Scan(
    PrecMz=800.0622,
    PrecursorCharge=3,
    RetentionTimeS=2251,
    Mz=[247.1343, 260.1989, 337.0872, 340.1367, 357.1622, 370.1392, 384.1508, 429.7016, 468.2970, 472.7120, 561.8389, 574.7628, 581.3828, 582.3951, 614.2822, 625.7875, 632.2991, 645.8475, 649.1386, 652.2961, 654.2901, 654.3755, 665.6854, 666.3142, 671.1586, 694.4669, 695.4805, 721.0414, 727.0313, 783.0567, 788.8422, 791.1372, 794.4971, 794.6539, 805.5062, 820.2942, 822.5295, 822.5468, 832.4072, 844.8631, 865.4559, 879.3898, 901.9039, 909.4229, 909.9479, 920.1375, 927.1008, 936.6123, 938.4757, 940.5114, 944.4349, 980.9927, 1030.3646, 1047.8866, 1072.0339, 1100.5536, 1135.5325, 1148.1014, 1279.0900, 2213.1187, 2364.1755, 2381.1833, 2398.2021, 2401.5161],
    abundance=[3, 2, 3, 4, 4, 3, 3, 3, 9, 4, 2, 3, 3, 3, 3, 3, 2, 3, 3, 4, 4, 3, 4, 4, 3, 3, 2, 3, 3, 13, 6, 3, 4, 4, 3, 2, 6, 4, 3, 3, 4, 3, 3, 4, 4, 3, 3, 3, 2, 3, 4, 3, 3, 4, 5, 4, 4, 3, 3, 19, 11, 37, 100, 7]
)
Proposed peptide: NATEERDQFGEANNQIIAHLK (0.90)
PTMs: none; Calculated mass: 2397.1673 Da; Mass error: -1.1 ppm; Backbone bonds with an ion: 8 of 20; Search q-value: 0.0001; Measured neutral mass: 2397.165 Da
Explained peaks:
y2	260.1989
y4	468.2970
y5	581.3828
y6	694.4669
y7	822.5295
y19	2213.1187
b8^2	472.7120
b10^2	574.7628
b14^2	788.8422
b16^2	909.4229
y7-NH3	805.5062
y12-NH3^2	645.8475
parent	2398.2021

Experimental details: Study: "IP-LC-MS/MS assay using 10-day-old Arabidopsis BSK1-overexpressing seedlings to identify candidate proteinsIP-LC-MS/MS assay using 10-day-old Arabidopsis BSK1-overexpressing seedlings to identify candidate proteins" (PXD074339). Source species: Arabidopsis thaliana. Sample conditions: material: seedlings; time: 10 days; extract: anti-GFP immunoprecipitation. Peptides were produced with trypsin as the protease. Instrument = timsTOF Pro; fragmentation = CID.